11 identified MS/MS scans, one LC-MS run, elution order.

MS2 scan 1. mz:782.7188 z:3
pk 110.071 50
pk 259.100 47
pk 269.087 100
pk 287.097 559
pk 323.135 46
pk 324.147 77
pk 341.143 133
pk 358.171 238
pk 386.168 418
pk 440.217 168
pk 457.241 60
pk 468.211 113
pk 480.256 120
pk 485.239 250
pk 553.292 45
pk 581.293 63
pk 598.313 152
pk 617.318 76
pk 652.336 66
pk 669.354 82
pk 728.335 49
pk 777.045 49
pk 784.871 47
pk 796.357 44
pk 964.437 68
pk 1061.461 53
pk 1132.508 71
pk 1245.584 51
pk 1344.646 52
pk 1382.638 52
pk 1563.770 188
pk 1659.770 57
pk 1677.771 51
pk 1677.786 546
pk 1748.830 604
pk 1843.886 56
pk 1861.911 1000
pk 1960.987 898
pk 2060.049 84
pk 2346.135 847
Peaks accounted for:
| m/z | ion |
|---|---|
| 480.256 | y3 +WFK |
| 617.318 | y4 +H |
| 1677.786 | y13 |
| 1748.830 | y14 +A |
| 1861.911 | y15 +L |
| 1960.987 | y16 +V |
| 2060.049 | y17 +V |
| 287.097 | b3 +DGN |
| 386.168 | b4 +V |
| 485.239 | b5 +V |
| 598.313 | b6 +L |
| 669.354 | b7 +A |
| 1659.770 | y13-H2O |
| 1843.886 | y15-H2O |
| 269.087 | b3-H2O |
| 468.211 | b5-NH3 |
| 581.293 | b6-NH3 |
| 652.336 | b7-NH3 |
| 259.100 | a3 |
| 358.171 | a4 |
| 457.241 | a5 |
| 777.045 | precursor-NH3+++ |
| 2346.135 | precursor |
| 324.147 | internal-HW |
| 110.071 | immonium H |
Peptide: DGNVVLAPSNPRDEHQHWFK (90%)

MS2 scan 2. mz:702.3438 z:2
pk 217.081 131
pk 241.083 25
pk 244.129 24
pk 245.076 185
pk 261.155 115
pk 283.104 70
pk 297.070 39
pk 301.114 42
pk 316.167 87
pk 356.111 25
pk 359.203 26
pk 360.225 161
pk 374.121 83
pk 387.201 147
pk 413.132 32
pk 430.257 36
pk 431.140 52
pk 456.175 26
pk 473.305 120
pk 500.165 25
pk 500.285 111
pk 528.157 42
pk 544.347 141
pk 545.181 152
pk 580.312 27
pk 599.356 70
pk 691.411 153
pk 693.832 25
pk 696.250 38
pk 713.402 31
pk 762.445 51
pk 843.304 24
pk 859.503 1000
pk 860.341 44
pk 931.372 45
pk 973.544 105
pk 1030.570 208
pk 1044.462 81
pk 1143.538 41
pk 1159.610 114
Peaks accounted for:
| m/z | ion |
|---|---|
| 261.155 | y2 +NK |
| 360.225 | y3 +V |
| 473.305 | y4 +I |
| 544.347 | y5 +A |
| 691.411 | y6 +F |
| 762.445 | y7 +A |
| 859.503 | y8 +P |
| 430.257 | y8++ |
| 973.544 | y9 +N |
| 1030.570 | y10 +G |
| 1159.610 | y11 +E |
| 580.312 | y11++ |
| 245.076 | b2 +DE |
| 374.121 | b3 +E |
| 431.140 | b4 +G |
| 545.181 | b5 +N |
| 860.341 | b8 +PAF |
| 931.372 | b9 +A |
| 1044.462 | b10 +I |
| 1143.538 | b11 +V |
| 244.129 | y2-NH3 |
| 356.111 | b3-H2O |
| 413.132 | b4-H2O |
| 528.157 | b5-NH3 |
| 696.250 | b7-NH3 |
| 843.304 | b8-NH3 |
| 217.081 | a2 |
| 693.832 | precursor-NH3++ |
| 283.104 | internal-EGN-H2O |
| 301.114 | internal-EGN |
| 316.167 | internal-PAF |
| 387.201 | internal-PAFA |
| 500.285 | internal-PAFAI |
| 599.356 | internal-PAFAIV |
Peptide: DEEGNPAFAIVNK (95%); alternatively DEEGNPAFALVNK (5%)
The sequence fits with Ile and with Leu.

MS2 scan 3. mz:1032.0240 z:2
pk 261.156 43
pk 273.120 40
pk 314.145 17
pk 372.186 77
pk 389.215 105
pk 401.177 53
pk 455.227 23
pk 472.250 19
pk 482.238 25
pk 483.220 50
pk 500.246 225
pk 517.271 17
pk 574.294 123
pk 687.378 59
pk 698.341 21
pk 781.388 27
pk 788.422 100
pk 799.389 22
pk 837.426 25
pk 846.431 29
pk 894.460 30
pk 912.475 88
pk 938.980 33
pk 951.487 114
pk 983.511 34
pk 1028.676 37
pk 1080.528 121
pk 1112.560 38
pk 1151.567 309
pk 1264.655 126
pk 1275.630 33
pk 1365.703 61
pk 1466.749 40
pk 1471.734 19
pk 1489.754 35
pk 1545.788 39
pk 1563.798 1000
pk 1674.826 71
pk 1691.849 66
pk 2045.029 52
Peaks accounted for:
| m/z | ion |
|---|---|
| 261.156 | y2 +NK |
| 389.215 | y4 +GA |
| 517.271 | y5 +Q |
| 574.294 | y6 +G |
| 687.378 | y7 +L |
| 788.422 | y8 +T |
| 951.487 | y9 +Y |
| 1080.528 | y10 +E |
| 1151.567 | y11 +A |
| 1264.655 | y12 +L |
| 1365.703 | y13 +T |
| 1466.749 | y14 +T |
| 1563.798 | y15 +P |
| 1691.849 | y16 +Q |
| 846.431 | y16++ |
| 938.980 | y18++ +GQ |
| 372.186 | b4 |
| 500.246 | b5 +Q |
| 698.341 | b7 +PT |
| 799.389 | b8 +T |
| 912.475 | b9 +L |
| 983.511 | b10 +A |
| 1112.560 | b11 +E |
| 1275.630 | b12 +Y |
| 1489.754 | b14 +TL |
| 1674.826 | b16 +GQ |
| 1545.788 | y15-H2O |
| 837.426 | y16-H2O++ |
| 482.238 | b5-H2O |
| 483.220 | b5-NH3 |
| 781.388 | b8-H2O |
| 894.460 | b9-H2O |
| 1471.734 | b14-H2O |
| 472.250 | a5 |
| 273.120 | internal-SGQ |
| 314.145 | internal-GQQ |
| 401.177 | internal-SGQQ |
| 455.227 | internal-QQPT |
Peptide: VSGQQPTTLAEYTLGQGANK (99%)

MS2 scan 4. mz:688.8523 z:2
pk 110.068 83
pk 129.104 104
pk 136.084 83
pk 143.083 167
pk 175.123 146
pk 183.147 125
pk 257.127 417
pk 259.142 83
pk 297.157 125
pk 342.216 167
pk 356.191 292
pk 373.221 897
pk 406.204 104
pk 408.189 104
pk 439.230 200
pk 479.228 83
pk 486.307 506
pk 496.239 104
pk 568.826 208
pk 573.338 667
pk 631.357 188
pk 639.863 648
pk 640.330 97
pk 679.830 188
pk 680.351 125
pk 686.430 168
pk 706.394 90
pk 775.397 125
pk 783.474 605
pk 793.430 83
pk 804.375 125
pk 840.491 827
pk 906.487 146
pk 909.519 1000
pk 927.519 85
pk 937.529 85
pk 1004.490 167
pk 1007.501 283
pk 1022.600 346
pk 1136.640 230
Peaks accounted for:
| m/z | ion |
|---|---|
| 175.123 | y1 +R |
| 373.221 | y3 +PT |
| 486.307 | y4 +L |
| 573.338 | y5 +S |
| 686.430 | y6 +L |
| 783.474 | y7 +P |
| 840.491 | y8 +G |
| 1007.501 | y9 +S[+79.9663] |
| 143.083 | b2 +AA |
| 257.127 | b3 +N |
| 804.375 | b8 |
| 1004.490 | b10 +SL |
| 259.142 | y2-NH3 |
| 356.191 | y3-NH3 |
| 909.519 | y9-H3PO4 |
| 1022.600 | y10-H3PO4 |
| 1136.640 | y11-H3PO4 |
| 568.826 | y11-H3PO4++ |
| 439.230 | b5-H3PO4 |
| 706.394 | b8-H3PO4 |
| 793.430 | b9-H3PO4 |
| 639.863 | precursor-H3PO4++ |
| 680.351 | precursor-NH3++ |
Peptide: AANLS[+79.9663]GPLSLPTR (99%)

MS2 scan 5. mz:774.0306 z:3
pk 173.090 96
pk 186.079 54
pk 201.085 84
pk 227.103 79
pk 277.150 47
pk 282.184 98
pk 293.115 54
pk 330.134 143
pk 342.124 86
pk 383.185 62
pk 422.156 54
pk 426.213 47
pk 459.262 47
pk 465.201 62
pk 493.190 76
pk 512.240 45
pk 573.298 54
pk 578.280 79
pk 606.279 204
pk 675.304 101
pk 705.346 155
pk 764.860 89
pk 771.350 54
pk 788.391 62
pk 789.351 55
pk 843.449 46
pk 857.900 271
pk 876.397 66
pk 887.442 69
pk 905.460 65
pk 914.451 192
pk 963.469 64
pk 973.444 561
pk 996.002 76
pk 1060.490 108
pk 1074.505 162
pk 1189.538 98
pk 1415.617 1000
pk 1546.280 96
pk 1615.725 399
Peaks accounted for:
| m/z | ion |
|---|---|
| 426.213 | y3 +NHR |
| 573.298 | y4 +F |
| 789.351 | y6 +SE |
| 876.397 | y7 +S |
| 973.444 | y8 +P |
| 1074.505 | y9 +T |
| 1189.538 | y10 +D |
| 1415.617 | y12 +PE |
| 764.860 | y13++ +I |
| 1615.725 | y14 +S |
| 857.900 | y15++ +V |
| 914.451 | y16++ +L |
| 1060.490 | y18++ +EY |
| 201.085 | b2 +AE |
| 330.134 | b3 +E |
| 493.190 | b4 +Y |
| 606.279 | b5 +L |
| 705.346 | b6 +V |
| 905.460 | b8 +SI |
| 771.350 | y6-H2O |
| 887.442 | b8-H2O |
| 173.090 | a2 |
| 465.201 | a4 |
| 578.280 | a5 |
| 227.103 | internal-PE |
| 293.115 | internal-EY |
| 422.156 | internal-EEY |
Peptide: AEEYLVSIPEDTPSSEFNHR (99%)

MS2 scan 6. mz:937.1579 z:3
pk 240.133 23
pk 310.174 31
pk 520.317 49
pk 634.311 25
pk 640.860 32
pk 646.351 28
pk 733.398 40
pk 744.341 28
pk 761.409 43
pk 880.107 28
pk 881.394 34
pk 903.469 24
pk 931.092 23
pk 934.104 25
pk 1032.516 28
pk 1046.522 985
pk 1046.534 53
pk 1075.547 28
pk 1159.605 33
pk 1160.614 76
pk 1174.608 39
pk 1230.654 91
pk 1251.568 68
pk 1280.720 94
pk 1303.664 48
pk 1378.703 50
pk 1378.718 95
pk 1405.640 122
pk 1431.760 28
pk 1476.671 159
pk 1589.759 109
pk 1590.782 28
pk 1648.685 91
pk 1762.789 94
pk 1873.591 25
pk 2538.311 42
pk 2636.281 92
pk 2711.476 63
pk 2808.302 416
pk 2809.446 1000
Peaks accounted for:
| m/z | ion |
|---|---|
| 310.174 | y2 +YK |
| 520.317 | y4 +PI |
| 744.341 | y6 +GS[+79.9663] |
| 1378.703 | y12 |
| 2538.311 | y24 |
| 733.398 | b8 |
| 1075.547 | b12 |
| 1174.608 | b13 +V |
| 1303.664 | b14 +E |
| 1431.760 | b15 +K |
| 646.351 | y6-H3PO4 |
| 1280.720 | y12-H3PO4 |
| 640.860 | y12-H3PO4++ |
| 2809.446 | precursor |
Peptide: SAIPHGAVGDGIVEKPPVIIDGS[+79.9663]PIYK (90%)

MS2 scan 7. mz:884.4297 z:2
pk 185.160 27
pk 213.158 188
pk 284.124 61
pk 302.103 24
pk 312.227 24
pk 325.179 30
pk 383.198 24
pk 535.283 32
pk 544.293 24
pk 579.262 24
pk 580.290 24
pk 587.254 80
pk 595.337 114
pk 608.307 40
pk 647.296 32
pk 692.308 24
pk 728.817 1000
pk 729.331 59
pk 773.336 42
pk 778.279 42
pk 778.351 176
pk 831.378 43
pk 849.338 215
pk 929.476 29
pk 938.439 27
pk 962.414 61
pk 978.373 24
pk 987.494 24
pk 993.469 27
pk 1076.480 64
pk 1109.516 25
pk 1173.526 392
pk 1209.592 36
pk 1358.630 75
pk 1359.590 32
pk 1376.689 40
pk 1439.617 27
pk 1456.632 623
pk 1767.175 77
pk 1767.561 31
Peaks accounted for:
| m/z | ion |
|---|---|
| 849.338 | y6 |
| 962.414 | y7 +I |
| 1076.480 | y8 +N |
| 1173.526 | y9 +P |
| 587.254 | y9++ |
| 1359.590 | y11 +GE |
| 1456.632 | y12 +P |
| 728.817 | y12++ |
| 778.351 | y13++ +V |
| 213.158 | b2 +VL |
| 312.227 | b3 +V |
| 595.337 | b6 +PGE |
| 1439.617 | y12-NH3 |
| 284.124 | internal-PGE |
| 608.307 | internal-PGEPNI |
Peptide: VLVPGEPNIAY[+79.9663]IC[+57.0215]SR (95%)

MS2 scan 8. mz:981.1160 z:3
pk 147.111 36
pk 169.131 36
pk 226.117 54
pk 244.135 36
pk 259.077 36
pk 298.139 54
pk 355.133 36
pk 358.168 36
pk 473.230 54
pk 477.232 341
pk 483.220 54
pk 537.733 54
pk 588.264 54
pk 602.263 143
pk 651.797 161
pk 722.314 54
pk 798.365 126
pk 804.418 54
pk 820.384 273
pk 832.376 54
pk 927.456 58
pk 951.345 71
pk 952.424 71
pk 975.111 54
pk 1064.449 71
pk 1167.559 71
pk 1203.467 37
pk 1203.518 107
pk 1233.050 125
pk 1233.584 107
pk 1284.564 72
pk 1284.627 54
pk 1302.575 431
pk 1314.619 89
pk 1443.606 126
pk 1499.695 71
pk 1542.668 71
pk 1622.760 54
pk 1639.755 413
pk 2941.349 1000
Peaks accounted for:
| m/z | ion |
|---|---|
| 147.111 | y1 +K |
| 477.232 | y4 +SEN |
| 804.418 | y7 +DLV |
| 1443.606 | y12 |
| 722.314 | y12++ |
| 1542.668 | y13 +V |
| 1639.755 | y14 +P |
| 820.384 | y14++ |
| 798.365 | b7 |
| 537.733 | b9++ +FE |
| 1203.518 | b10 +E |
| 602.263 | b10++ |
| 1302.575 | b11 +V |
| 651.797 | b11++ |
| 952.424 | b16++ |
| 1233.050 | b21++ |
| 483.220 | b4-H2O |
| 1284.564 | b11-H2O |
| 975.111 | precursor-H2O+++ |
| 298.139 | internal-PAE |
Peptide: ENEKPAEFEEVPVEFEM[+15.9949]SDLVSENK (90%)

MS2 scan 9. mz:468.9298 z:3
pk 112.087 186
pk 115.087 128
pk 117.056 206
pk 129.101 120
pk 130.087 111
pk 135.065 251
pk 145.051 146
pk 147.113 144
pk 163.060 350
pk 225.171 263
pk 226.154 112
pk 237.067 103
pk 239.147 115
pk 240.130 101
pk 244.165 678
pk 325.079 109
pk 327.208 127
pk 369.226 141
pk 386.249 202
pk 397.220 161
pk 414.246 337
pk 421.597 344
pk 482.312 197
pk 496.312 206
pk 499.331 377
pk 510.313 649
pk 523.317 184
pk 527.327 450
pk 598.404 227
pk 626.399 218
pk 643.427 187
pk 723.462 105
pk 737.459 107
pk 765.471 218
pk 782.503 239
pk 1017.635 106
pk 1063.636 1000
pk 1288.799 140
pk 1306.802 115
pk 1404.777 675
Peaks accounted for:
| m/z | ion |
|---|---|
| 147.113 | y1 +K |
| 244.165 | y2 +P |
| 327.208 | b3 +RLG |
| 414.246 | b4 +S |
| 527.327 | b5 +L |
| 626.399 | b6 +V |
| 782.503 | b7 +R |
| 129.101 | y1-H2O |
| 130.087 | y1-NH3 |
| 226.154 | y2-H2O |
| 397.220 | b4-NH3 |
| 510.313 | b5-NH3 |
| 765.471 | b7-NH3 |
| 1063.636 | b10-H3PO4 |
| 386.249 | a4 |
| 598.404 | a6 |
| 1404.777 | precursor |
| 112.087 | immonium R-NH3 |
Peptide: RLGSLVRPTT[+79.9663]PK (90%); alternatively RLGSLVRPT[+79.9663]TPK (10%)
These differ only in where the modification sits.

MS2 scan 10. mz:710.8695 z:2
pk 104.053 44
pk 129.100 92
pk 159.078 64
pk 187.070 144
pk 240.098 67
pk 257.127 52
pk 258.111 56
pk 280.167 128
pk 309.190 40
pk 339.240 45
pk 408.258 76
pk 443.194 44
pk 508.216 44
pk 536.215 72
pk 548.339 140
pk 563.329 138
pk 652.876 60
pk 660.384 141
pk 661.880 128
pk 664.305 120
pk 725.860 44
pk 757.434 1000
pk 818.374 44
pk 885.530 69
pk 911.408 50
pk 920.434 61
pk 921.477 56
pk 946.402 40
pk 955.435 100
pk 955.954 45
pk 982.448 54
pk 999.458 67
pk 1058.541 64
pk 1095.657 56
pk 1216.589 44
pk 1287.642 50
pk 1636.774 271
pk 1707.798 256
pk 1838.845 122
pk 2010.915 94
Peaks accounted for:
| m/z | ion |
|---|---|
| 563.329 | y5 |
| 660.384 | y6 +P |
| 757.434 | y7 +P |
| 885.530 | y8 +K |
| 1095.657 | y10 +PL |
| 548.339 | y10++ |
| 159.078 | b2 +AS |
| 536.215 | b5 +S[+79.9663]PL |
| 664.305 | b6 +K |
| 508.216 | a5 |
| 661.880 | precursor-H3PO4++ |
| 339.240 | internal-PLK |
Peptide: ASS[+79.9663]PLKPPPPPPR (95%)

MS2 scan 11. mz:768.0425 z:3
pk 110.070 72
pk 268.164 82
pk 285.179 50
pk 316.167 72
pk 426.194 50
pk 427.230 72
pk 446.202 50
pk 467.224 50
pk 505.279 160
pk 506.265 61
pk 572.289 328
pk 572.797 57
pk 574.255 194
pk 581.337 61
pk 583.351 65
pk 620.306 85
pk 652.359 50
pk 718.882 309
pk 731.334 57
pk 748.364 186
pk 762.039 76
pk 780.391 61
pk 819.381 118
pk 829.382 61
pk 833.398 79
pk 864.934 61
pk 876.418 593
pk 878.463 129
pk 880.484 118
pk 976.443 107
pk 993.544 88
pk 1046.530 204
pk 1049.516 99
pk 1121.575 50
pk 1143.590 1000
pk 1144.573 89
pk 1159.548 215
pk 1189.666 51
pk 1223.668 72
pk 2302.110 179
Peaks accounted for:
| m/z | ion |
|---|---|
| 505.279 | y5 |
| 620.306 | y6 +D |
| 748.364 | y7 +Q |
| 819.381 | y8 +A |
| 876.418 | y9 +G |
| 1046.530 | y11 +GI |
| 1143.590 | y12 +P |
| 572.289 | y12++ |
| 864.934 | y19++ |
| 427.230 | b4 |
| 574.255 | b5 +M[+15.9949] |
| 829.382 | b8 +PSA |
| 1159.548 | b12 |
| 731.334 | y7-NH3 |
| 762.039 | precursor-H2O+++ |
| 2302.110 | precursor |
Peptide: AQQVM[+15.9949]PSAGTATPGIGAQDGATTR (90%)

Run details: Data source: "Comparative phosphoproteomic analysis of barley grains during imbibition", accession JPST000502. Embryos from imbibed half-grains were extracted in 8 M urea, digested with Lys-C and trypsin, and SDB-XC desalted. Phosphopeptides were enriched by HAMMOC titania tips and analysed by LC-MS/MS on a TripleTOF 5600. Sample conditions: organism: Hordeum vulgare; strain: Golden Promise; material: embryo; extract: phosphopeptide enrichment (HAMMOC, titania). Enzyme used for proteolysis: trypsin. The instrument was TripleTOF 5600.